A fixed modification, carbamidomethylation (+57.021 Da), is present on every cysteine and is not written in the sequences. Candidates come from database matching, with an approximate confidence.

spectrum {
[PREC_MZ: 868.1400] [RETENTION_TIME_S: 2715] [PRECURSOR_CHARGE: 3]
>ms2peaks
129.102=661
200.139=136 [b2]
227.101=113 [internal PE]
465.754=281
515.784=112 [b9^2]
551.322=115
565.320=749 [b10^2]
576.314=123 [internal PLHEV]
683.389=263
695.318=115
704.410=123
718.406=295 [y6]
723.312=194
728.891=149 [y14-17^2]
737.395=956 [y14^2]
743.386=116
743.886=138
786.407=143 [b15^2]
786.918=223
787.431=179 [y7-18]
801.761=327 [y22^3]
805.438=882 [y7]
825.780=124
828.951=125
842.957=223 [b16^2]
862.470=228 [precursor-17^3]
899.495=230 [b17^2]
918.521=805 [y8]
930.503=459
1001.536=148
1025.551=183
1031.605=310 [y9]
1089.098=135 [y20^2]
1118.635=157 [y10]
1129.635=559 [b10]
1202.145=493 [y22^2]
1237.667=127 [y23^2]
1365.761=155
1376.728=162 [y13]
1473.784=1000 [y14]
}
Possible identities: {"KAPEKPLHEVPSGNSLLSSETILR": "90%"}
Modifications: none | Elemental formula: C114H192N32O37 | Calculated monoisotopic mass: 2601.4126 Da | Precursor mass error: -5.5 ppm | Source protein: SH3 domain-containing kinase-binding protein 1 (SH3KBP1, Q96B97) | Protein positions: 68-91 | Organism: Homo sapiens | Observed mass: 2601.398 Da

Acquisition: In terms of species, the sample is from Homo sapiens. The spectra were recorded with HCD fragmentation.